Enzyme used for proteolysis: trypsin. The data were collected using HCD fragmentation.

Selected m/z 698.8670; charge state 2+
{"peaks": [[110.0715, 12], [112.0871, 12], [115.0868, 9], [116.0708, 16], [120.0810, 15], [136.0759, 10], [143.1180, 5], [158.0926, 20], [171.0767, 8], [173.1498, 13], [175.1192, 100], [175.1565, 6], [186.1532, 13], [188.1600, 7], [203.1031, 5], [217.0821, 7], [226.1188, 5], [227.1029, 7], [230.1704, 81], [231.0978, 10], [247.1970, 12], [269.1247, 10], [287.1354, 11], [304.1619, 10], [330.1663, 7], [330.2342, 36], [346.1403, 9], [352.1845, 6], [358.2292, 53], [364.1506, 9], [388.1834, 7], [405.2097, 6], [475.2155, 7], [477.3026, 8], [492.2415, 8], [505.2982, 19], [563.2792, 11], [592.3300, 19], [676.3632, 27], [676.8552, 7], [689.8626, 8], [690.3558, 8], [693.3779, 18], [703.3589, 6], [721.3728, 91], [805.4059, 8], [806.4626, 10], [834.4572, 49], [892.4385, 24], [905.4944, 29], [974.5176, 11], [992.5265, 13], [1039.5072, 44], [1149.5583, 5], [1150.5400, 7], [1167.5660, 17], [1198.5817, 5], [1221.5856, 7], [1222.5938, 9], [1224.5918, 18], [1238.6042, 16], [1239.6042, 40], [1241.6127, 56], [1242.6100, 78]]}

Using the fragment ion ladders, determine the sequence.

The precursor ion (m/z 698.8670, charge 2+) has a neutral mass of 1395.719 Da.

Starting from water plus a proton (19.018), the y series reads from the C-terminus:
y1 175.1192: +156.1014 = R
y2 304.1619: +129.0427 = E
y3 405.2097: +101.0478 = T
y4 492.2415: +87.0318 = S
y5 563.2792: +71.0377 = A
y6 676.3632: +113.0840 = L/I
y7 805.4059: +129.0427 = E
y8 892.4385: +87.0326 = S
y9 1039.5072: +147.0687 = F
From the final y ion to the whole peptide (MH+): 357.22 = Q with the terminal +229.16

Take a proton (1.007) as the start and read the b series from the N-terminus:
b1 358.2292: +357.2219 = Q with the terminal +229.16
b2 505.2982: +147.0690 = F
b3 592.3300: +87.0318 = S
b4 721.3728: +129.0428 = E
b5 834.4572: +113.0844 = L/I
b6 905.4944: +71.0372 = A
b7 992.5265: +87.0321 = S
How far from the last b ion to MH+ minus water? 386.19 = a gap that this step does not resolve

The match is (tmt)-QFSELASTER (calculated mass 1395.720 Da). Telling L from I takes more than these masses.

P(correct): 99%
Peaks accounted for: 175.12 -> y1, 304.16 -> y2, 405.21 -> y3, 492.24 -> y4, 563.28 -> y5, 676.36 -> y6, 805.41 -> y7, 892.44 -> y8, 1039.51 -> y9, 358.23 -> b1, 505.30 -> b2, 592.33 -> b3, 721.37 -> b4, 834.46 -> b5, 905.49 -> b6, 992.53 -> b7, 158.09 -> y1-NH3, 287.14 -> y2-NH3, 388.18 -> y3-NH3, 475.22 -> y4-NH3, 703.36 -> b4-H2O, 974.52 -> b7-H2O, 330.23 -> a1, 477.30 -> a2, 693.38 -> a4, 806.46 -> a5, 689.86 -> p-H2O²⁺, 690.36 -> p-NH3²⁺, 203.10 -> internal TE-CO, 217.08 -> internal SE, 231.10 -> internal TE, 330.17 -> internal SEL, 346.14 -> internal FSE-H2O, 364.15 -> internal FSE, 112.09 -> imm(R-NH3), 120.08 -> imm(F), 230.17 -> whole tag